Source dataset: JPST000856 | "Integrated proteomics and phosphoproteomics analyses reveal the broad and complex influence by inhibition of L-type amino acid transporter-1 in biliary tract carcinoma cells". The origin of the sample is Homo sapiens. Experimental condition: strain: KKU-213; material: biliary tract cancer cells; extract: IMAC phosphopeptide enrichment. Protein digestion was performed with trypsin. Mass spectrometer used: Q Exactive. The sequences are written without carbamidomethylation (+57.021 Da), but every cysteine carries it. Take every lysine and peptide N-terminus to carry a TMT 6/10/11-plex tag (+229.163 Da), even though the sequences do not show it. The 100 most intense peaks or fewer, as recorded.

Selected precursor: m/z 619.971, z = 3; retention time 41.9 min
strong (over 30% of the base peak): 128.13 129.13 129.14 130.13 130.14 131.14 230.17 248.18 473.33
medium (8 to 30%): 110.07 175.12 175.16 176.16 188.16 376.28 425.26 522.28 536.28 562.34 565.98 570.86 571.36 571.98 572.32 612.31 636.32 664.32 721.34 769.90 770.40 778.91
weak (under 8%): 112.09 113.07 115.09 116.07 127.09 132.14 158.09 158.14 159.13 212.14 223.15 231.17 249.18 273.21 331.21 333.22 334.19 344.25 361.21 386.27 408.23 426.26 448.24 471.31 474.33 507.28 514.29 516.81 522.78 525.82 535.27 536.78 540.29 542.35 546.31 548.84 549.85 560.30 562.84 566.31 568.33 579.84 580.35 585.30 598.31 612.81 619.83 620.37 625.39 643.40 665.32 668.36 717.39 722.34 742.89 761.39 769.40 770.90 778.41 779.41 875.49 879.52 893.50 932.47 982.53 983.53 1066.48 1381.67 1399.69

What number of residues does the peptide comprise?
12 amino acid residues.

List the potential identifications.
MSSEGPPRM[Oxidation]S[Phospho]PK
How sure: 0.99

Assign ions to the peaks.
{"112.09": "imm(R-NH3)", "128.13": "reporter", "129.13": "reporter", "129.14": "reporter", "130.13": "reporter", "130.14": "reporter", "131.14": "reporter", "132.14": "reporter iso1", "230.17": "whole tag", "231.17": "whole tag iso1", "333.22": "a1", "361.21": "b1", "376.28": "y1", "448.24": "b2", "473.33": "y2", "474.33": "y2 iso1", "507.28": "a3", "535.27": "b3", "536.28": "b8 2+", "536.78": "b8 2+ iso1", "542.35": "y3-H3PO4", "636.32": "a4", "664.32": "b4", "665.32": "b4 iso1", "721.34": "b5", "722.34": "b5 iso1"}

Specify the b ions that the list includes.
b1, b2, b3, b4, b5 and b8.

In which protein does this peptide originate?
Ataxin-2 (ATXN2, Q99700), residues 615 to 626.

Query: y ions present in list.
y1 and y2.